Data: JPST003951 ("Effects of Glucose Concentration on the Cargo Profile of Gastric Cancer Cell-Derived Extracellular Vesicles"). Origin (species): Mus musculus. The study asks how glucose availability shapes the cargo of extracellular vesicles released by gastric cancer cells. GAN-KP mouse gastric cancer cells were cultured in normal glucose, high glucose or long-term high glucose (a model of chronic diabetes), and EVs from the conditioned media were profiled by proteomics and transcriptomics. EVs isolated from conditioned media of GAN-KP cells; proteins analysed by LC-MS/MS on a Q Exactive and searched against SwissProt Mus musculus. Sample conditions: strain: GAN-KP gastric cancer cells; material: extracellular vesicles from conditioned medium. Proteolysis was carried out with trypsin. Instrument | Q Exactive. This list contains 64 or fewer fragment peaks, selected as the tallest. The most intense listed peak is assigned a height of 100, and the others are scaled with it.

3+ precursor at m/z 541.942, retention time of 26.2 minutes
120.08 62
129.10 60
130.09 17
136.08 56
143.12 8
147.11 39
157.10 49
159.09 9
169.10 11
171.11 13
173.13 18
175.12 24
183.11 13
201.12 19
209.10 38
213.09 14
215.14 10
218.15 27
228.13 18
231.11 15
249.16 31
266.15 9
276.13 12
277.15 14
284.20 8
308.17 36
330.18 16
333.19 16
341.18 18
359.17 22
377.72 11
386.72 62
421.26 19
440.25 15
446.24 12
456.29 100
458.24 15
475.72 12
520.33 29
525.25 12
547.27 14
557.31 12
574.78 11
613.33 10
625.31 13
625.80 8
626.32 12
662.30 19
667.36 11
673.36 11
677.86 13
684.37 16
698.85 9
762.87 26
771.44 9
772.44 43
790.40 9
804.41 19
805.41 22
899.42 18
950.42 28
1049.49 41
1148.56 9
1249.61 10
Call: VGAFTVVC[Carbamidomethyl]KDAEEAK
Chance of being right: 99%
Calculated monoisotopic mass: 1622.7974 Da | Intensity explained: 39% | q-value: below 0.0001 | Protein's organism: Mus musculus | Measured neutral mass: 1622.804 Da | Order taken from the database: T5-V6, A11-E13
Assignments: 120.08 imm F | 129.10 a2+ | 157.10 b2+ | 1049.49 y9+ | 147.11 y1+ | 950.42 y8+ | 218.15 y2+ | 762.87 y14++ | 359.17 internal VVC[Carbamidomethyl] | 201.12 y2-NH3+ | 662.30 y6+ | 228.13 b3+ | 130.09 y1-NH3+ | 458.24 b5-H2O+ | 547.27 y5+ | 625.31 y11++ | 525.25 y9++ | 475.72 y8++ | 276.13 internal GAF | 557.31 b6-H2O+ | 1249.61 y11+ | 790.40 y7+ | 698.85 y12++